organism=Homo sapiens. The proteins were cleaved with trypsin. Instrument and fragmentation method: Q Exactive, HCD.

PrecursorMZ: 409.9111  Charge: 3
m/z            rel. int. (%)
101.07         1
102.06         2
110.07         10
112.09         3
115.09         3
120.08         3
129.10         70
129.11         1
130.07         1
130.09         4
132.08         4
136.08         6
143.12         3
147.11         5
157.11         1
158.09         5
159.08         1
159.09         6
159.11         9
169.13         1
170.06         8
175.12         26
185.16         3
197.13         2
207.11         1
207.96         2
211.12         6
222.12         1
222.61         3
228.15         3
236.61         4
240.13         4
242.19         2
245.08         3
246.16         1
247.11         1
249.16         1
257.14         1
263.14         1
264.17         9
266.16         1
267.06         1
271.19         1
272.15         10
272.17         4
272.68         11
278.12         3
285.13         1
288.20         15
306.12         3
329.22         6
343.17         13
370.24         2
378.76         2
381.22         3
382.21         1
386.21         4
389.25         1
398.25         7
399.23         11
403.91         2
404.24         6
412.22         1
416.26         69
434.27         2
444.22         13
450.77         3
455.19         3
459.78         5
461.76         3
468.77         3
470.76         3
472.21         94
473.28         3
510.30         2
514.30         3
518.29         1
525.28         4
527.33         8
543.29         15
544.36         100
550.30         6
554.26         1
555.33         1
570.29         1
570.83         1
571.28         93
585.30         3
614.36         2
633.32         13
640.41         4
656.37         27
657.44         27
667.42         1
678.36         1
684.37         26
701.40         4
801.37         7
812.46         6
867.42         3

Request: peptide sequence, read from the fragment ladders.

From precursor m/z 409.9111 and charge 3+, the neutral mass comes to 1226.711 Da.

For the y series, read from the C-terminus and start from water plus a proton (19.018):
y1 175.12: +156.10 = R
y2 288.20: +113.08 = L/I
y3 416.26: +128.06 = Q
y4 544.36: +128.10 = K
y5 657.44: +113.08 = L/I
What remains between the final y ion and the whole peptide (MH+)? 570.28 = unidentified residues

b ions in order from the N-terminus, measured from a proton (1.007):
b2 228.15: +227.14 = a gap that may be A + R, or L/I + N, or Q + V (this step gives no order)
b3 343.17: +115.02 = D
b4 472.21: +129.04 = E
b5 571.28: +99.07 = V
b6 684.37: +113.09 = L/I
b7 812.46: +128.09 = K
The gap from the last b ion to the whole peptide (MH+, less water) is 397.25, which corresponds to unidentified residues

Together the steps give (227.14 Da)DEVLKQLR, with each open stretch written as its mass. I and L are not distinguished.

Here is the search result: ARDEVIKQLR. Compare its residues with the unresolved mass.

AR weighs 227.138, for the gap of 227.14.
Whole peptide: calculated 1226.710 Da, measured 1226.711.

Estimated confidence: 0.99
Fragment ions: Imm-Q = 101.07 | Imm-E = 102.06 | Imm-R-NH3 = 112.09 | y1-H2O = 157.11 | y1-NH3 = 158.09 | y1 = 175.12 | b2-NH3 = 211.12 | b2 = 228.15 | b4++ = 236.61 | int IK = 242.19 | int DE = 245.08 | y4-NH3++ = 264.17 | y4++ = 272.68 | y2 = 288.20 | y5++ = 329.22 | b3 = 343.17 | y6-NH3++ = 370.24 | y6++ = 378.76 | y3-H2O = 398.25 | y3-NH3 = 399.23 | p-H2O+++ = 403.91 | p-NH3+++ = 404.24 | y3 = 416.26 | y7-H2O++ = 434.27 | a4 = 444.22 | b4-NH3 = 455.19 | b8-H2O++ = 461.76 | b8++ = 470.76 | b4 = 472.21 | b9-H2O++ = 518.29 | y4-NH3 = 527.33 | a5 = 543.29 | y4 = 544.36 | b5-NH3 = 554.26 | b5 = 571.28 | p++ = 614.36 | y5-NH3 = 640.41 | a6 = 656.37 | y5 = 657.44 | b6 = 684.37 | b7 = 812.46